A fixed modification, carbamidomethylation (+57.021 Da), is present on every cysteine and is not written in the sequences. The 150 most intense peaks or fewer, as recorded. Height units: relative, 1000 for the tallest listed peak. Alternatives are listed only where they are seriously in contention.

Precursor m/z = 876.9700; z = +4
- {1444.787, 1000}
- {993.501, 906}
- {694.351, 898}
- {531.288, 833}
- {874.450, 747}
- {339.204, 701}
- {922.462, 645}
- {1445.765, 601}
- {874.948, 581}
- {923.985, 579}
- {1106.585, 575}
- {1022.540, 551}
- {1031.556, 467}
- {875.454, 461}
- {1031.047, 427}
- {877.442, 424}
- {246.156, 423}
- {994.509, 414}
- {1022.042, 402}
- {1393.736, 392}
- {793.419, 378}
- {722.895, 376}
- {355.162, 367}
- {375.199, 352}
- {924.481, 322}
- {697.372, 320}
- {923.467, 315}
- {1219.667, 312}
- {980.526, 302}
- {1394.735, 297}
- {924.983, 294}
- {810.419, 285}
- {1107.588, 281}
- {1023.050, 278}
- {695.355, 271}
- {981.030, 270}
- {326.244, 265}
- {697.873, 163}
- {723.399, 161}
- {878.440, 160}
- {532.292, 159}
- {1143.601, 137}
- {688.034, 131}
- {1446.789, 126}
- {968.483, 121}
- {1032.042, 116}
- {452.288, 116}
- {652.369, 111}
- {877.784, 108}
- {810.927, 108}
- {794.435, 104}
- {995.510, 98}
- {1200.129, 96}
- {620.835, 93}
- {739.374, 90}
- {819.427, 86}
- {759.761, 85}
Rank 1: IVLIHGGHTHAEGAPEQVLTPQLLAEVYGVEAR 99%
PTMs: none; Formula: C157H250N44O47; Calculated monoisotopic mass: 3503.8525 Da; Mass error: -0.5 ppm; Explained intensity: 88%; Bond coverage: 16 of 32; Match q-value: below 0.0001; Precursor neutral mass: 3503.851 Da
Annotated peaks: y(13) at 1444.79, y(9) at 993.50, y(6) at 694.35, y(5) at 531.29, b(17)++ at 874.45, internal PQL at 339.20, y(8) at 922.46, b(17)++ isotope at 874.95, b(18)++ at 923.99, y(10) at 1106.59, b(20)-NH3++ at 1022.54, b(20)++ isotope at 1031.56, b(17)++ 2nd isotope at 875.45, b(20)++ at 1031.05, y(2) at 246.16, y(9) isotope at 994.51, b(20)-H2O++ at 1022.04, b(14) at 1393.74, y(7) at 793.42, y(13)++ at 722.90, internal PEQ at 355.16, y(3) at 375.20, b(18)++ isotope at 924.48, b(14)++ at 697.37, y(8) isotope at 923.47, y(11) at 1219.67, b(19)++ at 980.53, b(14) isotope at 1394.74, b(18)++ 2nd isotope at 924.98, b(16)++ at 810.42, y(10) isotope at 1107.59, b(20)-NH3++ isotope at 1023.05, y(6) isotope at 695.36, b(19)++ isotope at 981.03, b(3) at 326.24, b(14)++ isotope at 697.87, y(13)++ isotope at 723.40, y(5) isotope at 532.29, b(22)++ at 1143.60, internal PQLL at 452.29, internal PQLLAE at 652.37, b(16)++ isotope at 810.93, y(9) 2nd isotope at 995.51

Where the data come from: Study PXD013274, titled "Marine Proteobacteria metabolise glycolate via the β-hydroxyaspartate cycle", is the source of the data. Organism of origin: Paracoccus denitrificans PD1222. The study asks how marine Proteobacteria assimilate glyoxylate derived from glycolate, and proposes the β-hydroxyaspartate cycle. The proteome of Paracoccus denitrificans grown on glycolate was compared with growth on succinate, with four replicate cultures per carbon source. The sample: strain: PD1222; material: cells; time: mid-exponential phase; extract: SDS lysate, tryptic peptides (SP3). Proteolysis was carried out with trypsin. Spectra from Q Exactive.